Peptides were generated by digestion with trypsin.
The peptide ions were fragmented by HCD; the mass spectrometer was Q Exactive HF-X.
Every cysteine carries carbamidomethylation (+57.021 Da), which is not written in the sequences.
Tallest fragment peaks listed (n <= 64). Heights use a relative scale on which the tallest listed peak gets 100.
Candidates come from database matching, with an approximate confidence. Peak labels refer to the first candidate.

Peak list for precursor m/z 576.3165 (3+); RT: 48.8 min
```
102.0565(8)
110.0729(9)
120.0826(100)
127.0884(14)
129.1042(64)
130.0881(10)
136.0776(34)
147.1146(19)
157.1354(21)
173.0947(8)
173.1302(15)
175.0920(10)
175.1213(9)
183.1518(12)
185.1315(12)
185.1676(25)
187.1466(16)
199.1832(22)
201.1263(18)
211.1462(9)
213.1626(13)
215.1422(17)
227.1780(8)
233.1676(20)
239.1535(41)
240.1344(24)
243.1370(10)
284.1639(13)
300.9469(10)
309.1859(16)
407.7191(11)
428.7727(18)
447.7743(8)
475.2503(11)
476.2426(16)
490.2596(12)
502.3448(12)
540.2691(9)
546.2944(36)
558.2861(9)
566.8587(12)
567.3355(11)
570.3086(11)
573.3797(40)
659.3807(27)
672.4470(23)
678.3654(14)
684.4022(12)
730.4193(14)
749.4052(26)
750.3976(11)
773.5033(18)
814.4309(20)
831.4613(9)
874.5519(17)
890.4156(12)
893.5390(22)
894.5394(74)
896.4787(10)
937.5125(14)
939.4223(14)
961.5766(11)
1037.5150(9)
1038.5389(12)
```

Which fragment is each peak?
147.1146 (y_1 +K), 546.2944 (y_5), 659.3807 (y_6 +L), 730.4193 (y_7 +A), 831.4613 (y_8 +T), 185.1315 (b_2 +IA), 678.3654 (b_7), 749.4052 (b_8 +A), 896.4787 (b_9 +F), 129.1042 (y_1-18), 130.0881 (y_1-17), 201.1263 (y_2-17), 814.4309 (y_8-17), 407.7191 (y_8-17^2+), 490.2596 (b_10-18^2+), 157.1354 (a_2), 570.3086 (parent-18^3+), 102.0565 (imm E), 110.0729 (imm H), 120.0826 (imm F)

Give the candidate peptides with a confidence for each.
IAVHDAAAFTALAEQAK, 99%